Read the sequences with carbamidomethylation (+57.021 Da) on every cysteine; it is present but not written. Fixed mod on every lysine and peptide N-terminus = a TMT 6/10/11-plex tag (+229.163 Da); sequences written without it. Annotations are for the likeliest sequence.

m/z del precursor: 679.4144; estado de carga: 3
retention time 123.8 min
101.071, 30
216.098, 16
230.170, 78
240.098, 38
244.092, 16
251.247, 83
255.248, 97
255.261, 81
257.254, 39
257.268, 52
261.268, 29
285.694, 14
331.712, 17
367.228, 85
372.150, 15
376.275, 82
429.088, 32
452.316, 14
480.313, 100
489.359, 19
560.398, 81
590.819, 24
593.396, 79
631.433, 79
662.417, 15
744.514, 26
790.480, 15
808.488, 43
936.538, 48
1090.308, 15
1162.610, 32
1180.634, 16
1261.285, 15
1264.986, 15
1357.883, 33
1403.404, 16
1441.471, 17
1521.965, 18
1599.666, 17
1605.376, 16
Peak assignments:
101.071  Q immonium
216.098  int SQ
230.170  tag ion
244.092  int QD
331.712  b4-H2O++
367.228  b1
372.150  int QQD
376.275  y1
452.316  a2
480.313  b2
489.359  y2
560.398  y3
593.396  b3
631.433  y4
662.417  b4-H2O
744.514  y5
790.480  b5-H2O
808.488  b5
936.538  b6
1162.610  b8-NH3
Potential peptides:
1. HILSQQQDLLAAIK - confident
Mods: only the fixed ones
Formula: C86[13C]8H160N22[15N]2O25
Theoretical neutral mass: 2035.2196 Da
Precursor error: +0.9 ppm
Bond coverage: 10 of 13
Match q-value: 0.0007
Order taken from the database: S4-Q5, Q7-L9

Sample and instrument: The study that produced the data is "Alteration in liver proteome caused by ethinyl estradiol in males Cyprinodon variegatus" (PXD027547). The specimen is from Cyprinodon variegatus. The sample: run type: fraction series; material: liver; sex: male; TMT mix: 5 ethinyl estradiol 100 ng/L pools and 5 solvent control (DMSO) pools; time: 7 days exposure. Enzyme: trypsin. The data come from LTQ Orbitrap Elite.